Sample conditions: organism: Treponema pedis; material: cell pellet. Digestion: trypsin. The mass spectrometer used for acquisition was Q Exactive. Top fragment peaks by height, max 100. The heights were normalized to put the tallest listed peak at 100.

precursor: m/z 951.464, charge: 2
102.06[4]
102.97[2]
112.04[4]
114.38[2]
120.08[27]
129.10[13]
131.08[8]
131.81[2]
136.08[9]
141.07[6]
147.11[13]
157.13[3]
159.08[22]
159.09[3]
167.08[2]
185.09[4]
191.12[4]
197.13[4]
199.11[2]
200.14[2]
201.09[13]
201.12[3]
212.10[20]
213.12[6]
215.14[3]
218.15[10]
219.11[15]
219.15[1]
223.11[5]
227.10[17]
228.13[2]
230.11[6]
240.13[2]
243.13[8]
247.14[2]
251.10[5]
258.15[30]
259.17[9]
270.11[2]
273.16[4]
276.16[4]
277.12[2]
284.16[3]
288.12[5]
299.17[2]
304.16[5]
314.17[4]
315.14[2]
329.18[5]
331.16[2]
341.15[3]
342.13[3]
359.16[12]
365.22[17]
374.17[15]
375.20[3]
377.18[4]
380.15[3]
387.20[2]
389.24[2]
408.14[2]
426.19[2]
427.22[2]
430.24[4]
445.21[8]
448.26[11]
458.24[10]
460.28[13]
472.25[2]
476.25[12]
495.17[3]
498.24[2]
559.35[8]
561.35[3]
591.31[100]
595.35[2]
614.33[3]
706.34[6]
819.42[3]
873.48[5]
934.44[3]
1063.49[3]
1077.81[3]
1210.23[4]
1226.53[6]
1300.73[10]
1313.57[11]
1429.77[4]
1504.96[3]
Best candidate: TGVFAISYEDIDPEFAK - almost certain, 99%
Modifications: none; Calculated monoisotopic mass: 1900.9095 Da; Backbone bonds with an ion: 11 of 16; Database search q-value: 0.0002; From protein: Lipopolysaccharide biosynthesis protein (TPE_1068, S6A8C0); Order taken from the database: T1-G2, F4-A5, I6-Y8, P13-E14
Peaks accounted for:
- y1 +K, 147.11
- y2 +A, 218.15
- y3 +F, 365.22
- y5 +PE, 591.31
- y6 +D, 706.34
- y7 +I, 819.42
- y8 +D, 934.44
- y9 +E, 1063.49
- b2 +TG, 159.08
- b3 +V, 258.15
- b5 +FA, 476.25
- y1-H2O, 129.10
- y2-H2O, 200.14
- y2-NH3, 201.12
- b2-H2O, 141.07
- b3-H2O, 240.13
- b4-H2O, 387.20
- b5-H2O, 458.24
- a2, 131.08
- a5, 448.26
- int. FA-CO, 191.12
- int. PE-CO, 199.11
- int. FA, 219.11
- int. VF-CO, 219.15
- int. SY-CO, 223.11
- int. PE, 227.10
- int. VF, 247.14
- int. SY, 251.10
- int. EF, 277.12
- int. GVF, 304.16
- int. DPE, 342.13
- int. PEF, 374.17
- int. GVFA, 375.20
- int. YED, 408.14
- int. PEFA, 445.21
- int. SYED, 495.17
- imm. E, 102.06
- imm. F, 120.08
- imm. Y, 136.08
Another precursor seems to contribute: ASAELESGGLLWQVALEK [z=2] - b3 230.11, y2 276.16, y3 389.24, y4 460.28, y5 559.35, y7 873.48, y12 1300.73, y13 1429.77